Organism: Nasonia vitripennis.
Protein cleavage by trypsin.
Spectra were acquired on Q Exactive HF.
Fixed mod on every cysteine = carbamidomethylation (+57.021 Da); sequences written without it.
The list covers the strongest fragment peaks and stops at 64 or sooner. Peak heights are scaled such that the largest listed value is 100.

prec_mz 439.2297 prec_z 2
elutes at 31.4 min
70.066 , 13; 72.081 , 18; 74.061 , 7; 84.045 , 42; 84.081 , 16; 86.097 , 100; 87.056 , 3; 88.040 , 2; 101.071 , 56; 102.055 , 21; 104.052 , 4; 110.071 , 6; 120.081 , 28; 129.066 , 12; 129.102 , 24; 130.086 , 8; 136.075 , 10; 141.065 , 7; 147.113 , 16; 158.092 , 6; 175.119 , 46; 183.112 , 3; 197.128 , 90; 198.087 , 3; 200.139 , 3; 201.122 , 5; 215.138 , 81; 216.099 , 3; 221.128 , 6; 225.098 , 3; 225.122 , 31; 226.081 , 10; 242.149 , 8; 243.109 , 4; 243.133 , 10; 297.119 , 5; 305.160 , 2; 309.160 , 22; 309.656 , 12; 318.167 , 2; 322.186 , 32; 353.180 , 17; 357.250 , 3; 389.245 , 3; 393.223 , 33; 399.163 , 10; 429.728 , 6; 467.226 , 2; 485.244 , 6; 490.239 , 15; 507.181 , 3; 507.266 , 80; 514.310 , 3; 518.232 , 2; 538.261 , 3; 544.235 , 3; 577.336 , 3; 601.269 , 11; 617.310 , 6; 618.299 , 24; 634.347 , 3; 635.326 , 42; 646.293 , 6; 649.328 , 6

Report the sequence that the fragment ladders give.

Precursor m/z 439.2297, charge 2+, neutral mass 876.445 Da.

Start at 19.018 (water plus a proton) and follow the y series from the C-terminus:
y1 175.119: +156.101 = R
y2 322.186: +147.067 = F
y3 393.223: +71.037 = A
y4 507.266: +114.043 = N
y5 635.326: +128.060 = Q
Delta (MH+ - last y): 242.13 = a gap consistent with E + L/I, or K + N

From these steps alone: <gap 242.13>QNAFR.

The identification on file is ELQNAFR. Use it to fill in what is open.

242.13: EL, 242.127 by calculation
The peptide's calculated mass is 876.445 Da.

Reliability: 99%
Identified fragments: 84.045: imm E-H2O, 86.097: imm L/I, 87.056: imm N, 101.071: imm Q, 102.055: a1, 120.081: imm F, 158.092: y1-NH3, 175.119: y1, 215.138: a2, 225.122: b2-H2O, 242.149: int(LQ), 243.109: int(QN), 243.133: b2, 305.160: y2-NH3, 309.656: y5-NH3++, 318.167: y5++, 322.186: y2, 353.180: b3-H2O, 393.223: y3, 467.226: b4-H2O, 490.239: y4-NH3, 507.266: y4, 538.261: b5-H2O, 618.299: y5-NH3, 635.326: y5